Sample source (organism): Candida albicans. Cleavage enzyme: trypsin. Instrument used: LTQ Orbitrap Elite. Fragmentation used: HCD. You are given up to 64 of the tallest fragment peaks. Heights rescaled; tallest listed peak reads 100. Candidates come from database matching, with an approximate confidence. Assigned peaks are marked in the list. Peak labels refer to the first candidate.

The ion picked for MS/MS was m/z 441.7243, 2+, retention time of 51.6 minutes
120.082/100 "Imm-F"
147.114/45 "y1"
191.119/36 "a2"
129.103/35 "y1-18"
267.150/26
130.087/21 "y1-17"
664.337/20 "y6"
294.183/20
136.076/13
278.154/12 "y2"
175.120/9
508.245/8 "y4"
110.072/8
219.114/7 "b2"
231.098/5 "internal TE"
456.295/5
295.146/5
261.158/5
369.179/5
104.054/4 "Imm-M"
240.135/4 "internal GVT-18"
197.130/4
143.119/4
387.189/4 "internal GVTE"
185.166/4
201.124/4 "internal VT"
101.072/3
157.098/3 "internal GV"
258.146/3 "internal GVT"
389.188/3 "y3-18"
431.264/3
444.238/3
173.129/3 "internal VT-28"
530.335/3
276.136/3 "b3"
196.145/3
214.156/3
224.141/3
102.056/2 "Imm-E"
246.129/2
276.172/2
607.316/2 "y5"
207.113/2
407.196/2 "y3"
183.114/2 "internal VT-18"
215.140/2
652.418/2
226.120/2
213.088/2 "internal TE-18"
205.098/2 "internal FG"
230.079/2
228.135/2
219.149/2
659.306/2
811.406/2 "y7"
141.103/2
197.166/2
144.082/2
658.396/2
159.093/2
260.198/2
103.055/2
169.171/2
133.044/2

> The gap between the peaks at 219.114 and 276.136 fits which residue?
The step is 57.022; glycine (G) has residue mass 57.021 and matches it.

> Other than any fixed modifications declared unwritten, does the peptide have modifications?
No.

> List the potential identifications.
1. AFGVTEMK: 0.99

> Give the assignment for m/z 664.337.
m/z 664.337 represents y6, namely the last 6 residues (GVTEMK), charge 1+.